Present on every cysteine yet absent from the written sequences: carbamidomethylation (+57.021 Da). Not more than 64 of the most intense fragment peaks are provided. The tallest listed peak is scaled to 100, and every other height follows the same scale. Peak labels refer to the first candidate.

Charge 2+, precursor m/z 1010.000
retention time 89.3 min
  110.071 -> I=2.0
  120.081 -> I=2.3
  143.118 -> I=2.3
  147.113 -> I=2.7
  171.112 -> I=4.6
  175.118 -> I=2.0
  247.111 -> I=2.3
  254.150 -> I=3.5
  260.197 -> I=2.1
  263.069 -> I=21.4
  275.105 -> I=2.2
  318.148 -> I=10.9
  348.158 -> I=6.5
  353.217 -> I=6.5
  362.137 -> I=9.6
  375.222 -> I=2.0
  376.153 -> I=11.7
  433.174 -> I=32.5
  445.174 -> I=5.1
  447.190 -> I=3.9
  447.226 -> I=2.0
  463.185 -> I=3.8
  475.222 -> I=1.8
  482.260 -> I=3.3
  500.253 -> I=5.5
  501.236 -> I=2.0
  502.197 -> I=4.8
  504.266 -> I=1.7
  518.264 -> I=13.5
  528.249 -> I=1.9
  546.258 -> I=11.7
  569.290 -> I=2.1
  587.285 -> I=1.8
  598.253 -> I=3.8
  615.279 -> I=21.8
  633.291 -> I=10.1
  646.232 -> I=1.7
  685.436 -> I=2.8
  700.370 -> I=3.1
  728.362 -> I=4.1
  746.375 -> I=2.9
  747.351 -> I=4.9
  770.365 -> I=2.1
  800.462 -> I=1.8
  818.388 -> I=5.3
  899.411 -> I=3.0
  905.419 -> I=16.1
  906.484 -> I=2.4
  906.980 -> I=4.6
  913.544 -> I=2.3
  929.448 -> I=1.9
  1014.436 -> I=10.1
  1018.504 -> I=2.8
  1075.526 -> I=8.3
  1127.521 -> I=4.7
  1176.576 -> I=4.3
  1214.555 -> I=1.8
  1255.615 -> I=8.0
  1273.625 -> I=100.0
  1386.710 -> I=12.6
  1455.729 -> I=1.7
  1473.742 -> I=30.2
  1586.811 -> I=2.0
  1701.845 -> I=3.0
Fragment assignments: 143.118 -> a_2, 147.113 -> y_1, 171.112 -> b_2, 247.111 -> internal VM(+15.99), 254.150 -> b_3-CH4SO, 260.197 -> y_2, 263.069 -> internal M(+15.99)D, 318.148 -> b_3, 362.137 -> internal VM(+15.99)D, 375.222 -> y_3, 376.153 -> internal M(+15.99)DI, 433.174 -> b_4, 463.185 -> internal M(+15.99)DIS, 475.222 -> internal VM(+15.99)DI, 482.260 -> b_5-CH4SO, 504.266 -> y_4, 518.264 -> a_5, 528.249 -> b_5-H2O, 546.258 -> b_5, 569.290 -> b_6-CH4SO, 615.279 -> b_6-H2O, 633.291 -> b_6, 728.362 -> b_7-H2O, 746.375 -> b_7, 747.351 -> y_6, 818.388 -> y_7, 905.419 -> y_8, 1018.504 -> y_9, 1075.526 -> y_10, 1176.576 -> y_11, 1255.615 -> y_12-H2O, 1273.625 -> y_12, 1455.729 -> y_14-H2O, 1473.742 -> y_14, 1701.845 -> y_16
Call: AVM(+15.99)DISLPTGISANEEDLK
Assignment confidence: confident
Alternative assignments: n/a
Mods: oxidation on M3
Chemical formula: C85H143N21O33S
Cleavages seen: 16 of 18
From protein: Complement C5 (C5, P01031)
Location: 1422-1440

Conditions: Sample origin: Homo sapiens. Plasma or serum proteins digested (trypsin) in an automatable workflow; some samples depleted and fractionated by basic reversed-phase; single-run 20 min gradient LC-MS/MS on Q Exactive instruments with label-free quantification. Sample details: extract: depleted plasma, basic reversed-phase peptide fraction; fraction: 6. Fragmentation: HCD.